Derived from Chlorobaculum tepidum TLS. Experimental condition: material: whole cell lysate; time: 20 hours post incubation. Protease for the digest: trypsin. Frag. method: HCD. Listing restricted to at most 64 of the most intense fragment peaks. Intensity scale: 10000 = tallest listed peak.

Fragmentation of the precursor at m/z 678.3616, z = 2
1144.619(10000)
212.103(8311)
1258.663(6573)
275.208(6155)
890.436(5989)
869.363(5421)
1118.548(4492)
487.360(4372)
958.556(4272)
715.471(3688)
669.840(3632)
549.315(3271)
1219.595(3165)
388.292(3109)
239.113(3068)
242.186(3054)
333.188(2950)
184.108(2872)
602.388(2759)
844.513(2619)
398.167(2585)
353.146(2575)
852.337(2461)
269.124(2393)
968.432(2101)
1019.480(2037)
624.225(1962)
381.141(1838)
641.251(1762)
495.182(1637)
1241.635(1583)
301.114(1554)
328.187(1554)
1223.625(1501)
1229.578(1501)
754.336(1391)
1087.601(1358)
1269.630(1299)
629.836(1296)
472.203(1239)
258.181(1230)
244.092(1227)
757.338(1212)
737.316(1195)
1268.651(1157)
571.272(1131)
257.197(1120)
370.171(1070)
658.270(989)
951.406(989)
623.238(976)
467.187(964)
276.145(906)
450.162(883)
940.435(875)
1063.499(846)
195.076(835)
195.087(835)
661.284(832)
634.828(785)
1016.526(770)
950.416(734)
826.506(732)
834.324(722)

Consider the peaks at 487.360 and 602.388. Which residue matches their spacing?
Gap 115.028: aspartate (D), residue mass 115.027.

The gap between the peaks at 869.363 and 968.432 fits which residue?
Here the gap is 99.069, a match for valine (V) with its residue mass of 99.068.

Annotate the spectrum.
y2 +KK = 275.208 | y3 +L = 388.292 | y4 +V = 487.360 | y5 +D = 602.388 | y6 +L = 715.471 | y7 +E = 844.513 | y8 +N = 958.556 | y9 +E = 1087.601 | y10 +G = 1144.619 | y11 +N = 1258.663 | y11(2+) = 629.836 | b2 +PN = 212.103 | b3 +G = 269.124 | b4 +E = 398.167 | b6 +NE = 641.251 | b7 +L = 754.336 | b8 +D = 869.363 | b9 +V = 968.432 | y2-H2O = 257.197 | y2-NH3 = 258.181 | y7-H2O = 826.506 | y11-NH3 = 1241.635 | b2-NH3 = 195.076 | b4-NH3 = 381.141 | b5-NH3 = 495.182 | b6-H2O = 623.238 | b6-NH3 = 624.225 | b7-NH3 = 737.316 | b8-NH3 = 852.337 | b9-H2O = 950.416 | b9-NH3 = 951.406 | b10-H2O = 1063.499 | a2 = 184.108 | a4 = 370.171 | a9 = 940.435 | int LK = 242.186 | int EN = 244.092 | int NGE = 301.114 | int LDV = 328.187 | int NELD = 472.203

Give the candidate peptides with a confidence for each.
PNGENELDVLKK
Assignment confidence: confident
Also possible: nothing close

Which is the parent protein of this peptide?
DUF4295 domain-containing protein (CT1041, Q8KDK6), residues 45 to 56.

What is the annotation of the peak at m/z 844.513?
m/z 844.513 is labelled y7, which refers to the last 7 residues (ELDVLKK), charge 1+.

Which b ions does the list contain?
b2, b3, b4, b6, b7, b8 and b9.

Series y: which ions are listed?
y2, y3, y4, y5, y6, y7, y8, y9, y10 and y11.